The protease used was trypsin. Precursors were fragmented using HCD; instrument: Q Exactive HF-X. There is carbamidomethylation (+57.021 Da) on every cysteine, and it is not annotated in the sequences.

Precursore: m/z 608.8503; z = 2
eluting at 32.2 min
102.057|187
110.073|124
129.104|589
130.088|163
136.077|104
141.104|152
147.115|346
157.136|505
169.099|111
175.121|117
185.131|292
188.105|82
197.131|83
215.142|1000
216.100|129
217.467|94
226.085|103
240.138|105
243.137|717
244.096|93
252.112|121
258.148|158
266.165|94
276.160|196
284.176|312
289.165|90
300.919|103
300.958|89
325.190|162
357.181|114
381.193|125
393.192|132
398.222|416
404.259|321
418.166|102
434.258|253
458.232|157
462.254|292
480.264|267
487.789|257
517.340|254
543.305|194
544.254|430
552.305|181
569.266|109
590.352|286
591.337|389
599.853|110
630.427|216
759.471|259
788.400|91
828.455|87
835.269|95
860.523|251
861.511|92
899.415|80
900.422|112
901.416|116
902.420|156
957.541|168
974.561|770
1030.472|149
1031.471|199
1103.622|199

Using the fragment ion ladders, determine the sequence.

Taking the precursor at m/z 608.8503 with its charge of 2+, we get a neutral mass of 1215.686 Da.

y series, C-terminal residue first, counted from water plus a proton (19.018):
y1 147.115: +128.097 = K
y2 276.160: +129.045 = E
y3 404.259: +128.099 = K
y4 517.340: +113.081 = L/I
y5 630.427: +113.087 = L/I
y6 759.471: +129.044 = E
y7 860.523: +101.052 = T
y8 974.561: +114.038 = N
y9 1103.622: +129.061 = E
Difference between MH+ and the last y ion: 113.07 = L/I

b-ion ladder, read starting at the N-terminus, from a single proton (1.007):
b2 243.137: +242.130 = possibly E + L/I, or K + N
b3 357.181: +114.044 = N
b4 458.232: +101.051 = T

The matching sequence is LENTEIIKEK, which has a calculated mass of 1215.671 Da. The steps do not tell L from I, so the letters chosen there are not shown by the ladders.

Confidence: high, 99%
What each peak is:
y1	147.115
y2	276.160
y3	404.259
y4	517.340
y5	630.427
y6	759.471
y7	860.523
y8	974.561
y8++	487.789
y9	1103.622
y9++	552.305
b2	243.137
b3	357.181
b4	458.232
y1-H2O	129.104
y1-NH3	130.088
y2-H2O	258.148
y8-NH3	957.541
y9-H2O++	543.305
b5-H2O	569.266
a2	215.142
precursor-H2O++	599.853
imm E	102.057